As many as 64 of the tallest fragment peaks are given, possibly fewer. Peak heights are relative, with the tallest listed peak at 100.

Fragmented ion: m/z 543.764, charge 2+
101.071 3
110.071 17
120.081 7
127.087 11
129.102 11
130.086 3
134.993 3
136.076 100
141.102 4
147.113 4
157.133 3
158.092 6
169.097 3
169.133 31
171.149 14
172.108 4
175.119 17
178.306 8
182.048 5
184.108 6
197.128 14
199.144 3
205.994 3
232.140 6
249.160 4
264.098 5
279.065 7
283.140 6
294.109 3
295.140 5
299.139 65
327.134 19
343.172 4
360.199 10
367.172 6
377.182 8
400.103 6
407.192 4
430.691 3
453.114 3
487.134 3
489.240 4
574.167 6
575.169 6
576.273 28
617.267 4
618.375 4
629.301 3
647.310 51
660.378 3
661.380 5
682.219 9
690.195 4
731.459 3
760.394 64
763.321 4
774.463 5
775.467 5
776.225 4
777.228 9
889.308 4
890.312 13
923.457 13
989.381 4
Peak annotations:
175.119 y1
232.140 y2
360.199 y3
489.240 y4
576.273 y5
647.310 y6
760.394 y7
923.457 y8
327.134 b2
158.092 y1-NH3
343.172 y3-NH3
629.301 y6-H2O
299.139 a2
101.071 imm(Q)
136.076 imm(Y)
Likeliest peptide: YYLASEQGR
Confidence in the match: 0.99
Mods: none; Formula: C48H71N13O16; Explained intensity: 56%; Protein's organism: Scylla paramamosain; Neutral mass: 1085.513 Da

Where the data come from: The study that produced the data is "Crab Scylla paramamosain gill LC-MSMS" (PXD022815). Sample from Scylla paramamosain. The peptides result from digestion with trypsin. Instrument: Orbitrap Fusion Lumos, HCD.